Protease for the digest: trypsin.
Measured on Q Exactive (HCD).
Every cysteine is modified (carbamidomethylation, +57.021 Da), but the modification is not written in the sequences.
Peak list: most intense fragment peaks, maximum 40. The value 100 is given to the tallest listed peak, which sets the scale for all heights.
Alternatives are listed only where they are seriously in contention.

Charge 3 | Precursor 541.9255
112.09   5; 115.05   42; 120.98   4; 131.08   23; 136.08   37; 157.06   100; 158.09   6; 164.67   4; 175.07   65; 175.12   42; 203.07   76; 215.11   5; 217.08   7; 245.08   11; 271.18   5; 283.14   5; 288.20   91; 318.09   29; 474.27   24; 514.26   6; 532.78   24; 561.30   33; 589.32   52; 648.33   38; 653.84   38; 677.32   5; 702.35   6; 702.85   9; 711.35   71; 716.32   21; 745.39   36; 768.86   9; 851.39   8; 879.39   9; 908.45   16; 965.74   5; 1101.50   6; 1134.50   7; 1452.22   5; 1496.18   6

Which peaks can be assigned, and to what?
y1 175.12, y2 288.20, y4 474.27, y5 561.30, y6 648.33, y7 745.39, y8 908.45, y9^2 532.78, y10^2 589.32, y11^2 653.84, y12^2 711.35, y13^2 768.86, b2 203.07, b3 318.09, b6 716.32, b7 879.39, y1-NH3 158.09, y2-NH3 271.18, y12-H2O^2 702.35, a2 175.07, internal DE-CO 217.08, internal DE 245.08, internal DELR 514.26, immonium R-NH3 112.09, immonium Y 136.08, y12-H2O^2 isotope 702.85

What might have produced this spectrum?
SDDELRYPSSGELR
Confidence in the match: 0.99
Next best: -

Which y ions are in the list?
y1, y2, y4, y5, y6, y7, y8, y9, y10, y11, y12 and y13.

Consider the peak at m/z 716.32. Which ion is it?
For m/z 716.32, the assignment is b6: the first 6 residues (SDDELR), charge 1+.